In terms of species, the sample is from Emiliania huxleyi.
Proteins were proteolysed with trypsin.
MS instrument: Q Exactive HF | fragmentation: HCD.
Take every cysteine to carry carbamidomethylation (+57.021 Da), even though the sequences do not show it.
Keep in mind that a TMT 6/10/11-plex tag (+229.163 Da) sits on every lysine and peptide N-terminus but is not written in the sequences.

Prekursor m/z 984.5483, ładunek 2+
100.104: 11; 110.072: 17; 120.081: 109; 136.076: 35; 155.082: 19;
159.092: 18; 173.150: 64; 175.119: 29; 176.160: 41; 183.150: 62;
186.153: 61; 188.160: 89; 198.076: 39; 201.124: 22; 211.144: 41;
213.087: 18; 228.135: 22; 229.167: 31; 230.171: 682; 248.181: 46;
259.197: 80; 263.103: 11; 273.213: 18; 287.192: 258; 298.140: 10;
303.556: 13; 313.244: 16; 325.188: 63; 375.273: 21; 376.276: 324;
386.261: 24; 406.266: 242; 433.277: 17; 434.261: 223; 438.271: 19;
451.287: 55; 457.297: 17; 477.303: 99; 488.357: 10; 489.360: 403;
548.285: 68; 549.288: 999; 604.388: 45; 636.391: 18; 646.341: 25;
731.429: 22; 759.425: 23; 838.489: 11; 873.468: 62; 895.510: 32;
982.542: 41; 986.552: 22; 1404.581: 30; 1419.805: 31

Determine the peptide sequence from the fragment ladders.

The neutral mass of the precursor (m/z 984.5483, 2+) is 1967.082 Da.

y ladder as read from the C-terminus, with water plus a proton (19.018) as the base:
y1 376.276: +357.258 = K(+229.16)
y2 489.360: +113.084 = L/I
y3 604.388: +115.028 = D
y5 838.489: +234.101 = a mass that would fit A + Y, or F + S, or H + P
y6 895.510: +57.021 = G
y7 982.542: +87.032 = S
y ion 1419.805: +437.263 = an open gap
What remains between the final y ion and the whole peptide (MH+)? 548.28 = an open gap

Series: b; read from: N-terminus; start: a proton (1.007):
b1 287.192: +286.185 = G with the terminal +229.16
b2 434.261: +147.069 = F
b3 549.288: +115.027 = D
b4 646.341: +97.053 = P
b5 759.425: +113.084 = L/I
b6 873.468: +114.043 = N
b7 986.552: +113.084 = L/I

Together the steps give GFDPLNLSG<gap 234.101>DLK, with each open stretch written as its mass. L is written for L/I.

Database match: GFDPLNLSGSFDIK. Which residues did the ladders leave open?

SF accounts for the 234.101 gap (calc. 234.100).
Calculated mass 1967.077 Da; observed 1967.082 Da.

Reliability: confident
Matched peaks: y1 376.276, y2 489.360, y3 604.388, y5 838.489, y6 895.510, y7 982.542, y11 1419.805, b1 287.192, b2 434.261, b3 549.288, b4 646.341, b5 759.425, b6 873.468, b7 986.552, a1 259.197, a2 406.266, a5 731.429, internal-PL-CO 183.150, internal-LS 201.124, internal-PL 211.144, internal-DP 213.087, internal-LN 228.135, internal-FD 263.103, internal-PLN 325.188, internal-PLNL 438.271, Imm-F 120.081, tag ion 230.171